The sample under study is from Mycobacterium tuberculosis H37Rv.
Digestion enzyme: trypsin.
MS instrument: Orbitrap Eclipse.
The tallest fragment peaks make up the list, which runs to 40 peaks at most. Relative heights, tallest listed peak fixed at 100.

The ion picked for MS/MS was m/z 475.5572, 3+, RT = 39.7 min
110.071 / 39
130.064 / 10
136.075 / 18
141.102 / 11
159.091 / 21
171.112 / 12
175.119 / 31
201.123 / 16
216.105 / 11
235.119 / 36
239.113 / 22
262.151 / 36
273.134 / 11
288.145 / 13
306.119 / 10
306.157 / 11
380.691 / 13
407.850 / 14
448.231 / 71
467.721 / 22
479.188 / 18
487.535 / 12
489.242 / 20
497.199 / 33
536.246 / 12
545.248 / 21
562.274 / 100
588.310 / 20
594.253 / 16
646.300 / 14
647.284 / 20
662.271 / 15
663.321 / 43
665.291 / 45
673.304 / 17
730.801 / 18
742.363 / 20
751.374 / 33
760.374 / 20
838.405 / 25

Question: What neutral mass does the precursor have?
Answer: The neutral mass is 1423.650 Da, from (m/z − 1.00728) × 3.

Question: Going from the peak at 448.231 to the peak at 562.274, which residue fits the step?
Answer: They sit 114.043 apart, and that matches asparagine (N) (residue mass 114.043).

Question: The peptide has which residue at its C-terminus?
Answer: Arginine, written R.

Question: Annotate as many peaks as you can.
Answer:
175.12,y1 +R
262.15,y2 +S
448.23,y3 +W
562.27,y4 +N
663.32,y5 +T
760.37,y6 +P
380.69,y6++
306.16,b3 +APH
536.25,b5 +TE
665.29,b6 +E
216.11,y3-NH3++
545.25,y4-NH3
646.30,y5-NH3
742.36,y6-H2O
288.15,b3-H2O
647.28,b6-H2O
141.10,a2
235.12,internal PH
239.11,internal HT
497.20,internal HTEE
594.25,internal PHTEE
110.07,imm. H
159.09,imm. W

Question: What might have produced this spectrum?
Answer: APHTEEPTNWSR
Probability: 0.99
Likely interfering peptide: LSYVDQAR [z=2] - b2 201.12, y4 489.24, y5 588.31, y6 751.37, y7 838.41